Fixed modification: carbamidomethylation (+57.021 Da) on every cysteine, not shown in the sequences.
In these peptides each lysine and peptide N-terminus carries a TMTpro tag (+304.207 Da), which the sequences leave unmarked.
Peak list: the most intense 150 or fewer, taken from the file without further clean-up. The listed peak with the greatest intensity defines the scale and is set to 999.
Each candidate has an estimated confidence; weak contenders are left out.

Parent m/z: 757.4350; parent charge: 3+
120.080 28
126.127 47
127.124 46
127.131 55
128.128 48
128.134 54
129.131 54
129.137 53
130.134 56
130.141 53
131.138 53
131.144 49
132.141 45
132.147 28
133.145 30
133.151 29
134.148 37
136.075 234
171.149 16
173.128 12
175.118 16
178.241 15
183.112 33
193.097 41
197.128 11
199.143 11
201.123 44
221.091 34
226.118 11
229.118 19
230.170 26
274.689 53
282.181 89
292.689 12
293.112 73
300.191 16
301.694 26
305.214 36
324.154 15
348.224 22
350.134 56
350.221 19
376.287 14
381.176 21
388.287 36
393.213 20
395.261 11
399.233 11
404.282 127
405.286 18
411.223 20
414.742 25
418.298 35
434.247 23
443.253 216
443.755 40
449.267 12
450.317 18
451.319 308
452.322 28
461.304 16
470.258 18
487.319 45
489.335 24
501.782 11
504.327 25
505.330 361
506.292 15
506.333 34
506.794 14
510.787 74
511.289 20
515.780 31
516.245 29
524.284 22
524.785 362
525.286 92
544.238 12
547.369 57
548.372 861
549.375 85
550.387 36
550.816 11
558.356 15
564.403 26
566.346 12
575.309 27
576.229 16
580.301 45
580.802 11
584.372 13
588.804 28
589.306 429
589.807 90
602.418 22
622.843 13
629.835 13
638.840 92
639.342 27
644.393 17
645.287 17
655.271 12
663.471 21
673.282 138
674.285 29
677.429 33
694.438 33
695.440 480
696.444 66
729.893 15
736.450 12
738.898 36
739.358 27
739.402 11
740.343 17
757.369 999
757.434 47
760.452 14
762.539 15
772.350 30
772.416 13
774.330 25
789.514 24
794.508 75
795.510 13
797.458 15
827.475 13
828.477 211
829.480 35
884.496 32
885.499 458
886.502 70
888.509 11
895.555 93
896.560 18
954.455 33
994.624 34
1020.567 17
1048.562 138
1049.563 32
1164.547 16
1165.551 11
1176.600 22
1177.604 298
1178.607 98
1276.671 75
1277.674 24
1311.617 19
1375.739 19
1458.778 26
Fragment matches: 548.37 (y2), 695.44 (y3), 885.50 (b6), 505.33 (b2), 451.32 (y1), 1177.60 (b8), 136.08 (imm Y), 828.48 (b5), 673.28 (internal PPEGYE), 1048.56 (b7), 404.28 (b1), 1178.61 (b8 M+1), 895.56 (y5), 282.18 (internal VVT-H2O), 549.38 (y2 M+1), 1276.67 (b9), 794.51 (y4), 293.11 (internal YE), 886.50 (b6 M+1), 696.44 (y3 M+1), 130.13 (reporter ion), 350.13 (internal EGY), 127.13 (reporter ion), 129.13 (reporter ion), 128.13 (reporter ion), 274.69 (y2++), 131.14 (reporter ion), 130.14 (reporter ion), 129.14 (reporter ion), 131.14 (reporter ion), 128.13 (reporter ion), 757.43 (precursor+++), 126.13 (reporter ion), 127.12 (reporter ion), 132.14 (reporter ion), 487.32 (b2-H2O), 201.12 (internal VT), 193.10 (internal GY-CO), 134.15 (reporter ion), 305.21 (whole tag), 829.48 (b5 M+1), 221.09 (internal GY), 506.33 (b2 M+1), 994.62 (y6), 183.11 (internal VT-H2O), 677.43 (y3-H2O), 1049.56 (b7 M+1), 133.15 (reporter ion), 674.29 (internal PPEGYE M+1), 133.15 (reporter ion), 120.08 (imm F), 452.32 (y1 M+1), 132.15 (reporter ion), 1458.78 (b11-H2O), 1277.67 (b9 M+1), 348.22 (y3++), 381.18 (internal PPEG), 1375.74 (b10), 229.12 (internal EV), 405.29 (b1 M+1), 896.56 (y5 M+1), 1020.57 (a7), 576.23 (internal PEGYE), 300.19 (internal VVT), 171.15 (internal VV-CO), 324.15 (internal PPE), 376.29 (a1), 584.37 (b3-H2O), 795.51 (y4 M+1), 173.13 (internal VT-CO), 544.24 (internal PPEGY), 199.14 (internal VV)
Peptide matches:
1. VTPPEGYEVVTVFPK [99%]
PTMs: only the fixed ones; Explained intensity: 61%; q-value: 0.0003; Observed mass: 2269.283 Da

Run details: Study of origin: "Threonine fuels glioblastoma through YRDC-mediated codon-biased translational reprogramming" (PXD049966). The sample material stems from Homo sapiens. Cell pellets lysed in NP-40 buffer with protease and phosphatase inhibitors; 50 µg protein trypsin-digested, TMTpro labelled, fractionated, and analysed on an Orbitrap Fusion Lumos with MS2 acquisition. Sample details: strain: GSC456; material: glioblastoma stem cells; health: glioblastoma; fraction: 04. Digestion of the proteins employed trypsin. The instrument was Orbitrap Fusion Lumos, and the fragmentation method was HCD.